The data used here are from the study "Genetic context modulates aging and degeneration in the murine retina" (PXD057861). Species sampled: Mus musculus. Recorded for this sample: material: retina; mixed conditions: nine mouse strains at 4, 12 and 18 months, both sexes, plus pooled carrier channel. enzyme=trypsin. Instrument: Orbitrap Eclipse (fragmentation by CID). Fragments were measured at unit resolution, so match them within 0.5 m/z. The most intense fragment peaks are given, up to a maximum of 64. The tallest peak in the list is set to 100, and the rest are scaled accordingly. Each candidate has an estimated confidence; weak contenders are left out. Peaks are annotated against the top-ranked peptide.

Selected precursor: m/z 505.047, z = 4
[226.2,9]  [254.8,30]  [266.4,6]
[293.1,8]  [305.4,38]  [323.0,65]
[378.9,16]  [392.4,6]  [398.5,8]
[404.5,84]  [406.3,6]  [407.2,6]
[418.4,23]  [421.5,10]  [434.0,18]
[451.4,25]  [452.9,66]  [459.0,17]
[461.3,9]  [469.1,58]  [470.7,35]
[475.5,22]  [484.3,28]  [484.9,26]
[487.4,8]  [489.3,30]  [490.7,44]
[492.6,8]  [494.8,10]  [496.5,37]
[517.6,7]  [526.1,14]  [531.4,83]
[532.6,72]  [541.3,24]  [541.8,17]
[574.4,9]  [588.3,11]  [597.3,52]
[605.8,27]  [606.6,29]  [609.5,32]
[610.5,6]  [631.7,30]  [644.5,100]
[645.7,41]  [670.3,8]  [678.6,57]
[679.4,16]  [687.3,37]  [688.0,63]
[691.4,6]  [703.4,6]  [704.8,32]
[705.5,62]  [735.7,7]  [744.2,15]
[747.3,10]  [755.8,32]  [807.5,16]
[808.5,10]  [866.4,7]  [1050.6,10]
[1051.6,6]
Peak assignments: {"451.4": "y1", "226.2": "y1(2+)", "254.8": "y2(2+)", "609.5": "y3", "305.4": "y3(2+)", "378.9": "y4(2+)", "484.3": "y6(2+)", "541.3": "y7(2+)", "605.8": "y8(2+)", "687.3": "y9(2+)", "744.2": "y10(2+)", "418.4": "b1", "531.4": "b2", "266.4": "b2(2+)", "644.5": "b3", "807.5": "b4", "1050.6": "b6", "526.1": "b6(2+)", "574.4": "b7(2+)", "631.7": "b8(2+)", "704.8": "b9(2+)", "755.8": "b10(2+)", "475.5": "y6-18(2+)", "610.5": "y3+i", "645.7": "b3+i", "808.5": "b4+i", "1051.6": "b6+i"}
Candidate peptides:
#1 (+304.21)-IILYENPNFTGK(+304.21) | confident
Modifications: a TMTpro tag on the N-terminus and a TMTpro tag on K12; Formula: C82[13C]14H151N17[15N]4O25; Calculated mass: 2016.1541 Da; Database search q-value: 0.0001; Protein's organism: Mus musculus; Neutral mass: 2016.159 Da